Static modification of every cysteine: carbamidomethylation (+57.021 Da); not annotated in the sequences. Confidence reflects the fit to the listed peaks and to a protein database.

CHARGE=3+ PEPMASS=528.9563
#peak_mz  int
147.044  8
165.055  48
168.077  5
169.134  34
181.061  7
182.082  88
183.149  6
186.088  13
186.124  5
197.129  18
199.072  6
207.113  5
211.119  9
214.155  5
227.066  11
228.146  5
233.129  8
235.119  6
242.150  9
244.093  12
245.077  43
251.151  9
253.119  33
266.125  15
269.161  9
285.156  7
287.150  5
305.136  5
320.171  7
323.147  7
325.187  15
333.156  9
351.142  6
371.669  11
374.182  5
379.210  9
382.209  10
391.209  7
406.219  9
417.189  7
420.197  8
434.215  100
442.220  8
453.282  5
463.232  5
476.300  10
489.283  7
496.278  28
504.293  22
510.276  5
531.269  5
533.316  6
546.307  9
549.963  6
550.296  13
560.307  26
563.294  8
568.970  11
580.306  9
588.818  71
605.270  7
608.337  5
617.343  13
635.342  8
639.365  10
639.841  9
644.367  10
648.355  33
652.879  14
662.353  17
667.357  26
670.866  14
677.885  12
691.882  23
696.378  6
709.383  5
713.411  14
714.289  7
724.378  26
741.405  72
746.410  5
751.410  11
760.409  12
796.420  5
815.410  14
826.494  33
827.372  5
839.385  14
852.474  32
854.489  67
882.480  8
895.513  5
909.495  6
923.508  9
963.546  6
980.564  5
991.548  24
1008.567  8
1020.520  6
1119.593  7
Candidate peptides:
  ARYIYGKPVQGVAY (near certain, 99%)
Bond coverage: 9 of 13; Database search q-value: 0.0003; Precursor neutral mass: 1583.847 Da
Annotated peaks:
| m/z | ion |
|---|---|
| 182.082 | y1 |
| 253.119 | y2 |
| 228.146 | b2 |
| 391.209 | b3 |
| 504.293 | b4 |
| 667.357 | b5 |
| 724.378 | b6 |
| 852.474 | b7 |
| 617.343 | b11^2+ |
| 211.119 | b2-NH3 |
| 374.182 | b3-NH3 |
| 608.337 | b11-H2O^2+ |
| 476.300 | a4 |
| 639.365 | a5 |

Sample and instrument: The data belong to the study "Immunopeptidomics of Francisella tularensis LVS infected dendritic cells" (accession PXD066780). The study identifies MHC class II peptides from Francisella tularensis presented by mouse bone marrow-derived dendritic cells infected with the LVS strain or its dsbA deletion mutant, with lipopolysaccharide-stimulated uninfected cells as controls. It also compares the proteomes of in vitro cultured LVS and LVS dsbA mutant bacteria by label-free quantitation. The peptides were not produced by a protease digestion step. Run on Q Exactive.